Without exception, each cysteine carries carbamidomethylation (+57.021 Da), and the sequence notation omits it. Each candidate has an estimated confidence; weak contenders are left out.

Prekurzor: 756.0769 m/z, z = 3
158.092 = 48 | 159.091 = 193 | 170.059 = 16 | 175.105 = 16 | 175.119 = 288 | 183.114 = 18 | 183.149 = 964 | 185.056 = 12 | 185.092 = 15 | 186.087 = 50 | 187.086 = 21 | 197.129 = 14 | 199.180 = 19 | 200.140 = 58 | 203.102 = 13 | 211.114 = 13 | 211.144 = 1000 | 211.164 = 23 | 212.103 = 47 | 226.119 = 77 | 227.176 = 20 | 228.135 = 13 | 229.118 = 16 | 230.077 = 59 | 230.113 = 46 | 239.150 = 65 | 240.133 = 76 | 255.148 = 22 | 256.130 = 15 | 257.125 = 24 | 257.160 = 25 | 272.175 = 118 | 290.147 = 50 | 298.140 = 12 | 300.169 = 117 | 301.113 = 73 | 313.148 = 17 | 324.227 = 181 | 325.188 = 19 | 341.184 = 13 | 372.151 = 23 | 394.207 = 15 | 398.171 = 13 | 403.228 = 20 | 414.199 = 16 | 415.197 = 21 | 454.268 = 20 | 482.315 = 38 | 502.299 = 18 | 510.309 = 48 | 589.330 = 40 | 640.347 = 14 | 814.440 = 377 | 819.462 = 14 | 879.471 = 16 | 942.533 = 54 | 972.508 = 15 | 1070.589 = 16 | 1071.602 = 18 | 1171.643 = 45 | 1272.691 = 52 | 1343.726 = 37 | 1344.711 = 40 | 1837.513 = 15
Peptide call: PLIWLDNAATTQKPQSVIDR
Certainty: confident
Other possibilities: -
Modifications: none
Elemental formula: C101H164N28O31
Error: -1.3 ppm
Matched intensity: 88%
Bonds covered: 14 of 19
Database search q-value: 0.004
From protein: Cysteine desulfurase (LMG27198_24450, A0A9W6GV16)
Protein positions: 369-388
Order not shown by the fragments: P1-L2, L5-A8, P14-Q15
Peak assignments: 158.092 (y1-NH3), 159.091 (imm. W), 175.119 (y1), 183.149 (a2), 185.092 (int. TT-H2O), 186.087 (int. NA), 199.180 (int. LI-CO), 203.102 (int. TT), 211.144 (b2), 212.103 (int. TQ-H2O), 226.119 (int. PQ), 227.176 (int. LI), 229.118 (int. LD), 230.077 (int. DN), 230.113 (int. TQ), 257.125 (int. NAA), 257.160 (int. QK), 272.175 (int. IW-CO), 290.147 (y2), 300.169 (int. IW), 301.113 (int. DNA), 313.148 (int. PQS), 324.227 (b3), 372.151 (int. DNAA), 403.228 (y3), 414.199 (int. LDNA), 415.197 (int. WLD), 482.315 (a4), 502.299 (y4), 510.309 (b4), 589.330 (y5), 814.440 (y7), 942.533 (y8), 1070.589 (y9), 1071.602 (y9 isotope), 1171.643 (y10), 1272.691 (y11), 1343.726 (y12)

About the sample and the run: Enzyme: trypsin. The mass spectrometer used was Q Exactive Plus, with HCD as the fragmentation method.